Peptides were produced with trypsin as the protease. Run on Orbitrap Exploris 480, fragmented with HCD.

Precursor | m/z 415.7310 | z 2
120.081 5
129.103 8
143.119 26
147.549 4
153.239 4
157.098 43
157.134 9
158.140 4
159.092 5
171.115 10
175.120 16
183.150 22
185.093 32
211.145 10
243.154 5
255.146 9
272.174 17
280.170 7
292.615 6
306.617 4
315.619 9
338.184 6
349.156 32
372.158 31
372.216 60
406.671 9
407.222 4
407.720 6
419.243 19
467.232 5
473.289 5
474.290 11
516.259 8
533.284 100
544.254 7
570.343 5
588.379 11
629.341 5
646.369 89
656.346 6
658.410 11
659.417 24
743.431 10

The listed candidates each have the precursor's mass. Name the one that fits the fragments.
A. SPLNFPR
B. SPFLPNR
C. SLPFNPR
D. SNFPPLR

Select A (SPLNFPR). Matched fragment ions of the b and y series: 9 for A, 6 for B, 6 for C and 5 for D.

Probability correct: 0.99
Interpreted peaks: y1 (175.120), y2 (272.174), y3 (419.243), y4 (533.284), y5 (646.369), y6 (743.431), y6++ (372.216), b2 (185.093), b6 (656.346), y2-NH3 (255.146), y4-NH3 (516.259), y5-NH3 (629.341), b3-H2O (280.170), a2 (157.098), parent-NH3++ (407.222), int PL-CO (183.150), int PL (211.145), Imm-F (120.081)